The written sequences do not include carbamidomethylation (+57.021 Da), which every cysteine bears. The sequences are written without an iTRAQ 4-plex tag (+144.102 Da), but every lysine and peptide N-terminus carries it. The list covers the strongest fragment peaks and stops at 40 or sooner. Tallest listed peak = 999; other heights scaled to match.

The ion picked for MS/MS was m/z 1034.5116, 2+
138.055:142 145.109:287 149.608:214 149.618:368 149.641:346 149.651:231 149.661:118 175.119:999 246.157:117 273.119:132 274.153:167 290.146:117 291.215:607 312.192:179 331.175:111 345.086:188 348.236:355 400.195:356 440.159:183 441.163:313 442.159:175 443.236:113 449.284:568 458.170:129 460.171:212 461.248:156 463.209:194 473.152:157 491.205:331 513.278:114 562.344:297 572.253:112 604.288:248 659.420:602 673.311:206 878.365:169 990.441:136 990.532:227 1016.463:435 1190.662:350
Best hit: EGCLCNPGFVLDRDK, 99%
PTMs: only the fixed ones
Theoretical neutral mass: 2067.0121 Da
Precursor mass error: -1.7 ppm
Matched intensity: 28%
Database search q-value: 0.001
Measured neutral mass: 2067.009 Da
Order taken from the database: C5-N6, P7-D12, R13-D14
Identified fragments:
- 291.22: y1
- 1190.66: y9
- 491.21: b3
- 562.34: y3
- 145.11: tag ion
- 604.29: b4
- 463.21: a3
- 878.37: b6
- 274.15: b1
- 246.16: a1
- 331.18: b2

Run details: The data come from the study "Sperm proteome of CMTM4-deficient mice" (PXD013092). Sample origin: Mus musculus. Cmtm4 knockout mice made by CRISPR-Cas9 show male infertility. Sperm proteins from pooled knockout and wild-type mice were compared by iTRAQ-labelled quantitative proteomics. Conditions of this sample: material: sperm; itraq mix: Cmtm4 knockout and wild type. Proteolysis: trypsin. The experiment used Q Exactive as its mass spectrometer.